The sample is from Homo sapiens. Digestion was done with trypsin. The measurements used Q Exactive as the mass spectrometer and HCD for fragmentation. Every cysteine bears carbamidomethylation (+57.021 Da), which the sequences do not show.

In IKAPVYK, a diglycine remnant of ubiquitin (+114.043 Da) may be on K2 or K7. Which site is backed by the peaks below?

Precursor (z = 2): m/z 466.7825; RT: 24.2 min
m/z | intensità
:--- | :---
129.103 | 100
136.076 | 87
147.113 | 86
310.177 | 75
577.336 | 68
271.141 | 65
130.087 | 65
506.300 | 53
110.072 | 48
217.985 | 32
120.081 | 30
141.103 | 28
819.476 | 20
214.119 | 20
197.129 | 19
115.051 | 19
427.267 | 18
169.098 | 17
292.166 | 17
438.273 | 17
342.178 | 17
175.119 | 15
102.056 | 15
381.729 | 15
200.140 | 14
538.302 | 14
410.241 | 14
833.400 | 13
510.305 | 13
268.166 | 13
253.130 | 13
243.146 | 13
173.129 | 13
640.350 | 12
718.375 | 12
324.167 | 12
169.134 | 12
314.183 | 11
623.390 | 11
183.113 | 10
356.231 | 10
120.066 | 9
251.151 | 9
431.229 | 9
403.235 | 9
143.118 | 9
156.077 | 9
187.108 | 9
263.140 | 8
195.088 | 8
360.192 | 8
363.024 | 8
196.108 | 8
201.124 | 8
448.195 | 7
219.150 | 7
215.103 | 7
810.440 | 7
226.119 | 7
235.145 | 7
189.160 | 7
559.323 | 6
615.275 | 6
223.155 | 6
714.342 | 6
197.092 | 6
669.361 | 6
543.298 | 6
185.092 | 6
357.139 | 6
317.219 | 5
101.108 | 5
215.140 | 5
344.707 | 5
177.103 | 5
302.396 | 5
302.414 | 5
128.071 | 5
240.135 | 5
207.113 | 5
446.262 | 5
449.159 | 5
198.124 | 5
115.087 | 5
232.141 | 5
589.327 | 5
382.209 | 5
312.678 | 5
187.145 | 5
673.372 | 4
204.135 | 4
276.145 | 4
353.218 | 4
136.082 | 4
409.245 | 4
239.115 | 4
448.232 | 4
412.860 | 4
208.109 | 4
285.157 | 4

The ion evidence from y1 at 147.113, y2 at 310.177 and y5 at 577.336 matches a modified K2 and not a modification on K7. Site = K2; peptide = IK[+114.0429]APVYK.

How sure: 99%
What each peak is: y1-H2O (129.103), imm(Y) (136.076), y1 (147.113), y2 (310.177), y5 (577.336), y1-NH3 (130.087), y4 (506.300), y6 (819.476), b3 (427.267), y2-H2O (292.166), y6++ (410.241), int K[+114.0429]APV (510.305), int APV (268.166), b5 (623.390), b2 (356.231), int APVY (431.229), int PVY (360.192), imm(K) (101.108), y3 (409.245)